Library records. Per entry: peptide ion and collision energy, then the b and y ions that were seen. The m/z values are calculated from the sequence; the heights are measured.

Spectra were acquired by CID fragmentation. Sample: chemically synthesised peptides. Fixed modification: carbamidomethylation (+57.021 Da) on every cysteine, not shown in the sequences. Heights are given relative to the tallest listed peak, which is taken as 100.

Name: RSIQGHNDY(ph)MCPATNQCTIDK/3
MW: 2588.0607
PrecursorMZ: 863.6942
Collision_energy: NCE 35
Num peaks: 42
262.14 2 y2+
340.19 2 b6++
357.22 3 b3+
375.22 3 y3+
397.21 3 b7++
454.72 16 b8++
476.27 4 y4+
485.28 10 b4+
490.23 1 y8++
542.30 4 b5+
574.27 29 y10++
576.24 52 b9++
636.30 9 y5+
641.76 32 b10++
654.29 16 y11++
679.36 11 b6+
721.77 100 b11++
764.36 6 y6+
770.30 6 b12++
793.41 4 b7+
805.82 13 b13++
841.32 2 y13++
878.40 13 y7+
908.43 5 b8+
913.36 6 b15++
955.86 2 y15++
977.39 8 b16++
979.45 24 y8+
1024.39 1 y16++
1050.49 9 y9+
1052.90 5 y17++
1057.41 4 b17++
1147.54 82 y10+
1151.46 4 b9+
1164.47 6 b19++
1173.47 2 y19++
1221.98 9 b20++
1282.50 12 b10+
1307.57 13 y11+
1438.61 3 y12+
1442.53 11 b11+
1681.64 1 y13+

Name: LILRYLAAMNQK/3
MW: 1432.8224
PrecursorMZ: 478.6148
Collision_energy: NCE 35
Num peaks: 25
227.18 13 b2+
260.63 5 y4++
296.15 6 y5++
330.22 2 b5++
331.67 11 y6++
340.26 2 b3+
386.76 34 b6++
388.21 5 y7++
389.21 10 y3+
422.28 18 b7++
457.79 8 b8++
469.74 11 y8++
520.25 13 y4+
523.32 3 b9++
547.79 3 y9++
580.34 2 b10++
591.29 18 y5+
604.33 100 y10++
644.37 2 b11++
659.42 5 b5+
660.88 5 y11++
662.33 24 y6+
772.51 6 b6+
843.55 5 b7+
914.58 3 b8+

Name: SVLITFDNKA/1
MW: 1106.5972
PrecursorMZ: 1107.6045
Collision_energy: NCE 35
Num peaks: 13
332.19 7 y3+
413.28 12 b4+
447.22 16 y4+
514.32 22 b5+
594.29 34 y5+
661.39 7 b6+
695.34 100 y6+
776.42 25 b7+
808.42 43 y7+
890.46 16 b8+
921.50 73 y8+
1018.56 37 b9+
1020.57 3 y9+

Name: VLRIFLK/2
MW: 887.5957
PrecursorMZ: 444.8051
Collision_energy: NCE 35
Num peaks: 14
147.11 21 y1+
213.16 2 b2+
260.20 10 y2+
315.21 2 b5++
338.73 1 y5++
369.26 11 b3+
395.27 9 y6++
407.27 6 y3+
482.34 8 b4+
520.35 6 y4+
629.41 45 b5+
676.45 13 y5+
742.50 100 b6+
789.53 5 y6+

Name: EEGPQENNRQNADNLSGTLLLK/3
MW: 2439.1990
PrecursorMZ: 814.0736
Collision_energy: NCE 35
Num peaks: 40
260.20 2 y2+
373.28 4 y3+
413.17 3 b4+
486.36 4 y4+
527.73 3 b9++
537.31 1 y10++
541.23 1 b5+
587.41 4 y5+
591.76 2 b10++
629.85 2 y12++
644.43 30 y6+
648.78 4 b11++
670.27 5 b6+
684.30 10 b12++
693.88 3 y13++
731.47 100 y7+
741.81 8 b13++
771.93 21 y14++
784.31 3 b7+
798.84 5 b14++
828.96 23 y15++
844.55 22 y8+
855.38 15 b15++
885.98 59 y16++
898.35 3 b8+
927.40 3 b17++
950.50 52 y17++
958.59 27 y9+
977.93 2 b18++
1014.53 7 y18++
1034.47 2 b19++
1054.45 3 b9+
1063.05 11 y19++
1073.62 42 y10+
1091.01 2 b20++
1091.56 43 y20++
1144.66 15 y11+
1147.55 6 b21++
1182.51 1 b10+
1258.70 6 y12+

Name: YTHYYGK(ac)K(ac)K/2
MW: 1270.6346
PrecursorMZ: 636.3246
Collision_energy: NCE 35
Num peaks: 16
272.68 2 y4++
317.22 3 y2+
402.18 9 b3+
487.32 2 y3+
504.27 100 y7++
544.35 14 y4+
554.79 11 y8++
563.27 1 b8++
565.24 10 b4+
707.41 33 y5+
728.30 7 b5+
785.33 1 b6+
870.47 36 y6+
955.43 3 b7+
1007.53 7 y7+
1125.54 5 b8+

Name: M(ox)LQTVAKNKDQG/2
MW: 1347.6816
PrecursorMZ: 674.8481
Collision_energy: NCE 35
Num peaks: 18
389.19 13 b3+
447.22 9 y4+
451.74 9 b8++
490.23 17 b4+
544.79 39 y10++
561.26 48 y5+
573.30 39 b10++
589.30 17 b5+
601.33 65 y11++
637.33 52 b11++
660.34 26 b6+
689.36 26 y6+
760.39 100 y7+
859.46 30 y8+
960.51 43 y9+
1030.57 22 b9+
1088.57 9 y10+
1145.60 30 b10+

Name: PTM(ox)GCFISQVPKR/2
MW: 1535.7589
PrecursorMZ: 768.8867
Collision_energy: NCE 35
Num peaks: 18
400.27 100 y3+
499.34 36 y4+
563.20 7 b5+
627.39 14 y5+
669.84 64 y11++
681.83 7 b12++
710.26 14 b6+
714.43 100 y6+
720.36 43 y12++
823.35 21 b7+
827.51 36 y7+
974.58 50 y8+
1038.44 14 b9+
1134.61 14 y9+
1137.51 57 b10+
1191.63 36 y10+
1338.67 7 y11+
1362.65 14 b12+

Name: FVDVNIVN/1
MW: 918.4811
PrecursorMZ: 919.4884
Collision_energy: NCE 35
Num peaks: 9
362.17 1 b3+
459.26 5 y4+
461.24 4 b4+
558.32 5 y5+
575.28 8 b5+
673.35 7 y6+
688.37 95 b6+
772.42 3 y7+
787.43 100 b7+

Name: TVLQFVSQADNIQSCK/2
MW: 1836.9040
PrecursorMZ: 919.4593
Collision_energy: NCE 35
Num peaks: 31
307.14 4 y2+
314.21 2 b3+
394.18 27 y3+
442.27 4 b4+
522.23 26 y4+
575.76 2 y10++
589.33 9 b5+
625.30 1 y11++
635.32 13 y5+
688.40 23 b6+
698.83 2 y12++
749.36 19 y6+
762.86 9 y13++
775.43 6 b7+
819.40 31 y14++
864.39 42 y7+
868.94 1 y15++
903.49 15 b8+
935.43 51 y8+
974.53 17 b9+
1063.48 24 y9+
1089.56 10 b10+
1150.52 100 y10+
1203.60 7 b11+
1249.58 29 y11+
1316.68 37 b12+
1396.65 22 y12+
1444.74 25 b13+
1524.71 2 y13+
1531.78 6 b14+
1691.81 3 b15+

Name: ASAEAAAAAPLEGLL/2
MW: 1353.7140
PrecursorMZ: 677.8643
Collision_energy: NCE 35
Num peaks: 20
302.21 1 y3+
359.16 2 b4+
430.19 3 b5+
431.25 3 y4+
501.23 24 b6+
544.33 2 y5+
572.27 23 b7+
641.39 94 y6+
643.30 77 b8+
712.42 100 y7+
714.34 73 b9+
783.46 29 y8+
854.50 44 y9+
924.48 4 b11+
925.54 6 y10+
996.57 4 y11+
1053.52 5 b12+
1110.54 20 b13+
1125.61 1 y12+
1223.63 3 b14+